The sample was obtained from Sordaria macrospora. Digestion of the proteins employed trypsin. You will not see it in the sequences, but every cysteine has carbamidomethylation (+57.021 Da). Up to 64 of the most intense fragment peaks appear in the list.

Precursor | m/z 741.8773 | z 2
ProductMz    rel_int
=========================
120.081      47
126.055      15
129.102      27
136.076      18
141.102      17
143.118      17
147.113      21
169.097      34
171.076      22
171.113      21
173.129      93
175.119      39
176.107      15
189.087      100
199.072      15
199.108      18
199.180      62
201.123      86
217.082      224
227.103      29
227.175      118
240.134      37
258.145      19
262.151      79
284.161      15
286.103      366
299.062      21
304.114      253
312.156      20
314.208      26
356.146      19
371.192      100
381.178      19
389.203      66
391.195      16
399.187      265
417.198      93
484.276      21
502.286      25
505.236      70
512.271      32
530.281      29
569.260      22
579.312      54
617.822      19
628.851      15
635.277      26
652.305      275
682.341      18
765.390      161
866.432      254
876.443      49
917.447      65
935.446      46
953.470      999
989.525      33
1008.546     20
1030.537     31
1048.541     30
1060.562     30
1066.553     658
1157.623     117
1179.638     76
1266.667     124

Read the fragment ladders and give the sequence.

A precursor at m/z 741.8773 with charge 2+ means a neutral mass of 1481.740 Da.

Series: y; read from: C-terminus; start: water plus a proton (19.018):
y1 175.119: +156.101 = R
y2 262.151: +87.032 = S
y3 391.195: +129.044 = E
y4 505.236: +114.041 = N
y5 652.305: +147.069 = F
y6 765.390: +113.085 = L/I
y7 866.432: +101.042 = T
y8 953.470: +87.038 = S
y9 1066.553: +113.083 = L/I
y10 1179.638: +113.085 = L/I
y11 1266.667: +87.029 = S
Whole peptide (MH+) minus the last y ion: 216.08 = a gap that fits D + T, or E + S (order open)

b series, reading in from the N-terminus, initial value a proton (1.007):
b2 217.082: +216.075 = a gap that fits D + T, or E + S (order open)
b3 304.114: +87.032 = S
b4 417.198: +113.084 = L/I
b5 530.281: +113.083 = L/I

Together the steps give [216.075 Da]SLLSTLFNESR, with each open stretch written as its mass. L = Leu or Ile.

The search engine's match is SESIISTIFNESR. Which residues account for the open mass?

SE weighs 216.075, for the gap of 216.075.
Calculated mass 1481.736 Da; observed 1481.740 Da.

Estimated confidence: almost certain, 99%
Ions assigned: 120.081: imm. F | 173.129: int(SI-CO) | 175.119: y1 | 189.087: a2 | 199.072: b2-H2O | 199.180: int(II-CO) | 201.123: int(SI) | 217.082: b2 | 227.175: int(II) | 262.151: y2 | 286.103: b3-H2O | 304.114: b3 | 314.208: int(SII) | 389.203: a4 | 391.195: y3 | 399.187: b4-H2O | 417.198: b4 | 502.286: a5 | 505.236: y4 | 512.271: b5-H2O | 530.281: b5 | 635.277: y5-NH3 | 652.305: y5 | 765.390: y6 | 866.432: y7 | 953.470: y8 | 1048.541: y9-H2O | 1066.553: y9 | 1179.638: y10 | 1266.667: y11